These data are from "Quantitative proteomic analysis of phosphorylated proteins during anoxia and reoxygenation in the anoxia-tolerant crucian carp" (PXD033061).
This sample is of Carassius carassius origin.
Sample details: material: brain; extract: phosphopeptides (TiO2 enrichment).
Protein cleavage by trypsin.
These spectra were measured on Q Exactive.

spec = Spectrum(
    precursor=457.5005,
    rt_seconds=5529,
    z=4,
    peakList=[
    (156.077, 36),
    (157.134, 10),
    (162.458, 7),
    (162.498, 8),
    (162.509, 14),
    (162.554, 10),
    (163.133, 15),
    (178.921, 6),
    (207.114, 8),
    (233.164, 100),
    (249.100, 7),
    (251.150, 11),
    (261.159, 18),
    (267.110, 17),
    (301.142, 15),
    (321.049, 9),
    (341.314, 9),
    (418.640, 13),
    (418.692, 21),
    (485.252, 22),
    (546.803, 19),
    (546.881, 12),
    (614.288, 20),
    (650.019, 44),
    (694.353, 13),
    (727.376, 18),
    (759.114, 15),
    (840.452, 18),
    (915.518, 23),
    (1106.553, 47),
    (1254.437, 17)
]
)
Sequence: LFIAYLHEVSQIKEH
Estimated confidence: 0.99
Formula: C86H131N21O23
Stretches of unproven order: L1-F2, A4-L6, V9-I12, K13-E14
Fragment ions: 156.077 = y1, 207.114 = y3^2, 233.164 = a2, 251.150 = int. LH, 261.159 = b2, 267.110 = y2-18, 485.252 = y8^2, 727.376 = y12^2, 840.452 = y7, 1106.553 = y9